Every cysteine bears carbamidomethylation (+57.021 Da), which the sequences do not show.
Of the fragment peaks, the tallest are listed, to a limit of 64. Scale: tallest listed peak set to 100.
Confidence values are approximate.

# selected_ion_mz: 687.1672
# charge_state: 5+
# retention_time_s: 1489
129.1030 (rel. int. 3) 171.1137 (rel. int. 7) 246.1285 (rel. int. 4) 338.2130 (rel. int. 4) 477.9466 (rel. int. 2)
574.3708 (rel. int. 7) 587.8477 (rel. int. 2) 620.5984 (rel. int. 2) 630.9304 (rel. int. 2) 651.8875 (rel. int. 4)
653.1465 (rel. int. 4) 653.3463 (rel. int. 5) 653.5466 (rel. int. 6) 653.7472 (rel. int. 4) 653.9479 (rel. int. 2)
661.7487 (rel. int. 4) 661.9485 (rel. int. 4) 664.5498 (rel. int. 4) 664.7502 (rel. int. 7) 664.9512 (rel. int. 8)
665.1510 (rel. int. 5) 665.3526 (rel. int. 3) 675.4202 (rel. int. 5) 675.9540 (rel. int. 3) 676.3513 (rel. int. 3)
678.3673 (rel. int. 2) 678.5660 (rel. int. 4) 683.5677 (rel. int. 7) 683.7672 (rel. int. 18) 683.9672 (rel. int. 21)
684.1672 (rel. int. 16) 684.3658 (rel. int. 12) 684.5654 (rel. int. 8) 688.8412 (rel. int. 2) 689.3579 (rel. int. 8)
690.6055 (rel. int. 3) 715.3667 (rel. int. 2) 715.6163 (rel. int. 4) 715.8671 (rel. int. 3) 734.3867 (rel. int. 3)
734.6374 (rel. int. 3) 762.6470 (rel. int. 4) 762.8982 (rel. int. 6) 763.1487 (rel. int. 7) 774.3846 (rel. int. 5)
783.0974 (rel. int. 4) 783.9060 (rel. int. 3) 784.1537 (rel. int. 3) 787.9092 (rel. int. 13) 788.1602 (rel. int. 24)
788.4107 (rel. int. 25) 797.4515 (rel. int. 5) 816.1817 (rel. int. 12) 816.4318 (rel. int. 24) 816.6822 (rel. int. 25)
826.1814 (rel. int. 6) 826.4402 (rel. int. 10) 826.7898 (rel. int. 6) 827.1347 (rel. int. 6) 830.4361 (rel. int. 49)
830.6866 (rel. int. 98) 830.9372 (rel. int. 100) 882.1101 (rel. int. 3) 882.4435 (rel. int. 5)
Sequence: IGITNHDEYSLVRELMEEKKEEITGTLRK
Match confidence: 90%
Mods: none; Elemental formula: C148H247N41O50S; Theoretical neutral mass: 3430.7766 Da; Precursor error: +6.7 ppm; Intensity explained: 23%; Measured neutral mass: 3430.800 Da; Order not shown by the fragments: I3-E17, E18-K19, K20-E22, G25-K29
Fragment ions: parent-NH3^5 M+1 683.9672, parent-NH3^5 683.7672, parent-NH3^5 M+2 684.1672, parent-NH3^5 M+3 684.3658, y28^5 M+2 664.9512, b2 171.1137, y5 574.3708, y28^5 M+1 664.7502, parent-H2O^5 683.5677, y27^5 M+2 653.5466, b22+++ M+1 882.4435, y27^5 M+1 653.3463, y28^5 M+3 665.1510, y6 675.4202, y6++ 338.2130, y27^5 M+3 653.7472, y28^5 664.5498, y27^5 653.1465, y1-H2O 129.1030, b22+++ 882.1101, y12+++ 477.9466, y10++ 587.8477

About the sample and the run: The biological source of the sample is Homo sapiens. Cleavage enzyme: trypsin. MS2 fragmentation method: HCD.